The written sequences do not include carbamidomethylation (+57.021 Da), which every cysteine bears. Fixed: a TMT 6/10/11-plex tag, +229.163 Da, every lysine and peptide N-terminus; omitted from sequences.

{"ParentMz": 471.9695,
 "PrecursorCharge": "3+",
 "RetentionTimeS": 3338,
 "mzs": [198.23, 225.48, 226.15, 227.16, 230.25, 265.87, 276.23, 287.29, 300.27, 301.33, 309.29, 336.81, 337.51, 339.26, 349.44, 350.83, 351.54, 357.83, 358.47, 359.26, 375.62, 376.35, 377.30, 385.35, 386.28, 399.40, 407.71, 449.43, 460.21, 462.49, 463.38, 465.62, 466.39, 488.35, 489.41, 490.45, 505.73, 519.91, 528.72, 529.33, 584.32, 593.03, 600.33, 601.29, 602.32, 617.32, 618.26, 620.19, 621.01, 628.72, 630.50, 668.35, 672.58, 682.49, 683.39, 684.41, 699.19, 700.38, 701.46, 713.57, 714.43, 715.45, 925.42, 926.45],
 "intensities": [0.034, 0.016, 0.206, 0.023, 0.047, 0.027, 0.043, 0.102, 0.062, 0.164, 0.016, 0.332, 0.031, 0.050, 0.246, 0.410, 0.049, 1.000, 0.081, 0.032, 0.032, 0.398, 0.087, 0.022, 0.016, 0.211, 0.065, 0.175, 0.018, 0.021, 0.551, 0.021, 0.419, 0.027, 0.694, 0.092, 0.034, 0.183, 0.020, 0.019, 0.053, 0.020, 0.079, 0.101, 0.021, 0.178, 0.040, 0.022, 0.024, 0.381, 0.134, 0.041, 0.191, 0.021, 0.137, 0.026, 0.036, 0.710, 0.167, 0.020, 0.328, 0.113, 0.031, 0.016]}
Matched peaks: 376.35 [y1 +K]; 489.41 [y2 +L]; 617.32 [y3 +Q]; 714.43 [y4 +P]; 357.83 [y4 2+]; 601.29 [b4]; 301.33 [b4 2+]; 700.38 [b5 +V]; 350.83 [b5 2+]; 399.40 [b6 2+ +P]; 925.42 [b7 +Q]; 463.38 [b7 2+]; 519.91 [b8 2+ +L]; 600.33 [y3-NH3]; 584.32 [b4-NH3]; 683.39 [b5-NH3]; 377.30 [y1 isotope]; 490.45 [y2 isotope]; 602.32 [b4 isotope]; 618.26 [y3 isotope]; 684.41 [b5-NH3 isotope]; 701.46 [b5 isotope]; 715.45 [y4 isotope]; 926.45 [b7 isotope]
Likeliest peptide: RGSAVPQLK
Confidence: confident, 99%
Mods: only the fixed ones
Intensity explained: 65%
Backbone bonds with an ion: 5 of 8
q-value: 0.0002
From protein: Store-operated calcium entry-associated regulatory factor (PAPYR_746, A0ABQ8UUC9)
Species: Paratrimastix pyriformis
Measured neutral mass: 1412.887 Da
Order taken from the database: R1-A4

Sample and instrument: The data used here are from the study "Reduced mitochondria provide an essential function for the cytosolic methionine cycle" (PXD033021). Organism: Paratrimastix pyriformis. Recorded for this sample: material: cells; tmt channels: differential centrifugation subcellular fractions (LOPIT). Digestion: trypsin. Which instrument and fragmentation? Orbitrap Fusion and CID. Fragment tolerance: 0.5 m/z.